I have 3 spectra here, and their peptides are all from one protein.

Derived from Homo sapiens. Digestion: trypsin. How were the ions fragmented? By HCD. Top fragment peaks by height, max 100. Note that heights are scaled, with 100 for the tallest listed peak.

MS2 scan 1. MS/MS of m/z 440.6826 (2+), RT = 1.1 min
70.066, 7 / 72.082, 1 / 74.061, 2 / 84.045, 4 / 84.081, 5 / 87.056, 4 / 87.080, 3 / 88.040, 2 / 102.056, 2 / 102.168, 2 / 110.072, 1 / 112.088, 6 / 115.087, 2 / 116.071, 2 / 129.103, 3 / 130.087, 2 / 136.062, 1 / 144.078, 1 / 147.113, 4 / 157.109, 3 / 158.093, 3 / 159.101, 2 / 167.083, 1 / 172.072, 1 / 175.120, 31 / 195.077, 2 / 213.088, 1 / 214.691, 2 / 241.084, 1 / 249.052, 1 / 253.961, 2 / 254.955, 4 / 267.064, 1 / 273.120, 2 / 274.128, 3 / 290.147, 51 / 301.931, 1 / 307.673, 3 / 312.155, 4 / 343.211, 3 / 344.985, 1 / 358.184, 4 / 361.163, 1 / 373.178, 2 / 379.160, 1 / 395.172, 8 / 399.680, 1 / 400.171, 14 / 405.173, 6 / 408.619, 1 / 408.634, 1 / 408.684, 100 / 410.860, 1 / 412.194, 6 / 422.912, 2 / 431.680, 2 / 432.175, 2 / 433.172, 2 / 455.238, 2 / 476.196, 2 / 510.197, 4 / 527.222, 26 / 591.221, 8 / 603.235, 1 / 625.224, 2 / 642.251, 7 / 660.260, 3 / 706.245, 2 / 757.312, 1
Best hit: RGM(ox)DDDR
Match probability: 98%
Other contenders: nothing close
Fragment ions: 175.120 is y1, 290.147 is y2, 405.173 is y3, 361.163 is b3, 476.196 is b4, 591.221 is b5, 706.245 is b6, 157.109 is y1-H2O, 158.093 is y1-NH3, 273.120 is y2-NH3, 603.235 is y5-CH4SO, 660.260 is y6-CH4SO, 412.194 is b4-CH4SO, 527.222 is b5-CH4SO, 642.251 is b6-CH4SO, 408.684 is precursor-CH4SO^2+, 431.680 is precursor-H2O^2+, 432.175 is precursor-NH3^2+, 88.040 is Imm-D, 112.088 is Imm-R-NH3

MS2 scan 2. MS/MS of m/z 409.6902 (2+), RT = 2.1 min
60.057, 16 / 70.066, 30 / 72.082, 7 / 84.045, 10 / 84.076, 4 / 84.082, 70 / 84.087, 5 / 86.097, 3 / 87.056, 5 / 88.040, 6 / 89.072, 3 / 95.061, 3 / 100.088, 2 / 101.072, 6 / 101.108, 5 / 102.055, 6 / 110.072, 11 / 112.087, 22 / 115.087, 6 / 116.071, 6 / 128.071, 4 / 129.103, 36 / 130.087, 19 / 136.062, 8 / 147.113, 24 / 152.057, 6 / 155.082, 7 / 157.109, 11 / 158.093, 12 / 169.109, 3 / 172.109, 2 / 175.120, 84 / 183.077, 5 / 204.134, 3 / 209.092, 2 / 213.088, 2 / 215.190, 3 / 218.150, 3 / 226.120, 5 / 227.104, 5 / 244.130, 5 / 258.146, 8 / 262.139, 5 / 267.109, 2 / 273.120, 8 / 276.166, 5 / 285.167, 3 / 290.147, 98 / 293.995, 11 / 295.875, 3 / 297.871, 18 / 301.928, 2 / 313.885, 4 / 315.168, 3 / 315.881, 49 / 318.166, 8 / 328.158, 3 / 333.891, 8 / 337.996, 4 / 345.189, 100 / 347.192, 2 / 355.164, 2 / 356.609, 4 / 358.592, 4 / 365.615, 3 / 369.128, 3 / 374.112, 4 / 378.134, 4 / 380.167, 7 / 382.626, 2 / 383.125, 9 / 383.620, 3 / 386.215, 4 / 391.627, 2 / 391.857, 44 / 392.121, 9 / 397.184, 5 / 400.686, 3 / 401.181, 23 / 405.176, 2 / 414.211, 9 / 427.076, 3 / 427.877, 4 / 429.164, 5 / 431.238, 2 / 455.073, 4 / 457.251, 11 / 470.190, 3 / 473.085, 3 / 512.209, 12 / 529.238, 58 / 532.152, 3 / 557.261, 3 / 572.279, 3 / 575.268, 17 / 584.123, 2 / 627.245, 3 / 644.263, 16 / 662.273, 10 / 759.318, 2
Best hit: RGAEDDR
Match probability: 98%
Other contenders: nothing close
Fragment ions: 175.120 is y1, 290.147 is y2, 405.176 is y3, 662.273 is y6, 285.167 is b3, 414.211 is b4, 529.238 is b5, 644.263 is b6, 157.109 is y1-H2O, 158.093 is y1-NH3, 273.120 is y2-NH3, 397.184 is b4-NH3, 512.209 is b5-NH3, 627.245 is b6-NH3, 386.215 is a4, 400.686 is precursor-H2O^2+, 401.181 is precursor-NH3^2+, 84.045 is Imm-E-H2O, 88.040 is Imm-D, 102.055 is Imm-E, 112.087 is Imm-R-NH3

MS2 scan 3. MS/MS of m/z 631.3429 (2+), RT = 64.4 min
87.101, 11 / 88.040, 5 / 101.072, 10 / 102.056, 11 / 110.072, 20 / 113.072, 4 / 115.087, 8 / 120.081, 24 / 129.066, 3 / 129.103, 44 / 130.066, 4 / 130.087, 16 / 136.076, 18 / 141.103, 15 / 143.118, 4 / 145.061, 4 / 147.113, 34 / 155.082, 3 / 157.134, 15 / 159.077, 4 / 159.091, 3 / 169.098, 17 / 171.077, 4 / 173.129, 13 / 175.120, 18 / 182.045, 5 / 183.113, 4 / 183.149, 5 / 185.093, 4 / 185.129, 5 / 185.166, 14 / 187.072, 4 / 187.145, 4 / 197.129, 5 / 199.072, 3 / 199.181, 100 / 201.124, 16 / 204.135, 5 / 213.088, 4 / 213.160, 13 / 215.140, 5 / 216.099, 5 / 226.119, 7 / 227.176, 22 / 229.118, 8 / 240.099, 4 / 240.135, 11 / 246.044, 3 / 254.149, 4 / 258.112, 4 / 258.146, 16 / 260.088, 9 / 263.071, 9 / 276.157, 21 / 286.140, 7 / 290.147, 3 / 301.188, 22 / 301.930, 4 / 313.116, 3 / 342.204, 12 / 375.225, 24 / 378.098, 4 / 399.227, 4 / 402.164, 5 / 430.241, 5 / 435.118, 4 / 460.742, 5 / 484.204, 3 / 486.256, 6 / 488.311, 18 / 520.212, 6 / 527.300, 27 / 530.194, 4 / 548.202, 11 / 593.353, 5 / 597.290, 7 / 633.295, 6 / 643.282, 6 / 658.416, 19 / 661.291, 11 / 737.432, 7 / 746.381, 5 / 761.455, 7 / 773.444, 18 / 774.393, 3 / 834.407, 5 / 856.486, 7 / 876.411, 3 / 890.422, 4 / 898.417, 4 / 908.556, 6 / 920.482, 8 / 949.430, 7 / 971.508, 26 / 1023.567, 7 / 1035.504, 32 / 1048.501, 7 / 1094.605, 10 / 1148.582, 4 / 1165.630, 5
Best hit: LLDM(ox)DGIIVEK
Match probability: 90%
Other contenders: nothing close
Fragment ions: 147.113 is y1, 276.157 is y2, 375.225 is y3, 488.311 is y4, 658.416 is y6, 773.444 is y7, 920.482 is y8, 460.742 is y8^2+, 1035.504 is y9, 1148.582 is y10, 227.176 is b2, 342.204 is b3, 661.291 is b6, 129.103 is y1-H2O, 130.087 is y1-NH3, 258.146 is y2-H2O, 856.486 is y8-CH4SO, 971.508 is y9-CH4SO, 597.290 is b6-CH4SO, 643.282 is b6-H2O, 199.181 is a2, 633.295 is a6, 286.140 is int. DGI, 378.098 is int. DM(ox)D, 399.227 is int. DGII, 435.118 is int. DM(ox)DG, 88.040 is Imm-D, 102.056 is Imm-E

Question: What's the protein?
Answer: Eukaryotic translation initiation factor 3 subunit A (EIF3A, Q14152).

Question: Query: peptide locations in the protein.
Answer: LLDMDGIIVEK (341-351), RGMDDDR (960-966), RGAEDDR (1131-1137).

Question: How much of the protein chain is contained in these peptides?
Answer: Of 1382 residues, they cover 25 (2%).